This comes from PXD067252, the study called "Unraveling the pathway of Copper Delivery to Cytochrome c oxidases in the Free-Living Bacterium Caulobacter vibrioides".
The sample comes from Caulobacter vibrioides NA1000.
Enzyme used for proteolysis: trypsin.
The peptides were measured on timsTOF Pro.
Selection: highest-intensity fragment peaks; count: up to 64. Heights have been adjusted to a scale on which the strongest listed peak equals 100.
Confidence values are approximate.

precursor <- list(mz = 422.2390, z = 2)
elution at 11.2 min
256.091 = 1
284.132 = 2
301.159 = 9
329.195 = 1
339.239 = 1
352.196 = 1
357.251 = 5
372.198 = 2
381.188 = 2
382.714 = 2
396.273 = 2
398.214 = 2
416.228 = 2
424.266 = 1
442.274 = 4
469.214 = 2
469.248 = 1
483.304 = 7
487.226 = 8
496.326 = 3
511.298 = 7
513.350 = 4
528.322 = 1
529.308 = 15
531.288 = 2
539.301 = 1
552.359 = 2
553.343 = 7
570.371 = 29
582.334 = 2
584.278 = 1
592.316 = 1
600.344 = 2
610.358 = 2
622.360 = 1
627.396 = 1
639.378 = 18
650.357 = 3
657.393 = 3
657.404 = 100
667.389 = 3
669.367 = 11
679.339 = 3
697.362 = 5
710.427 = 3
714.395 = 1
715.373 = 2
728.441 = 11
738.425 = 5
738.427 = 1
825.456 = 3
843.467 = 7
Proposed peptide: DASGRPLK
How sure: almost certain, 99%
Close rivals: none in contention
PTMs: none | From protein: Membrane alanine aminopeptidase (CCNA_01202, A0A0H3C5Y0) | Protein positions: 155-162
Annotation: 357.251 -> y3, 513.350 -> y4, 570.371 -> y5, 657.404 -> y6, 728.441 -> y7, 487.226 -> b5, 584.278 -> b6, 697.362 -> b7, 339.239 -> y3-H2O, 496.326 -> y4-NH3, 553.343 -> y5-NH3, 710.427 -> y7-H2O, 256.091 -> b3-H2O, 469.214 -> b5-H2O, 284.132 -> b6-NH3(2+), 669.367 -> a7, 843.467 -> parent, 301.159 -> SGR internal, 372.198 -> ASGR internal, 398.214 -> SGRP internal, 424.266 -> GRPL internal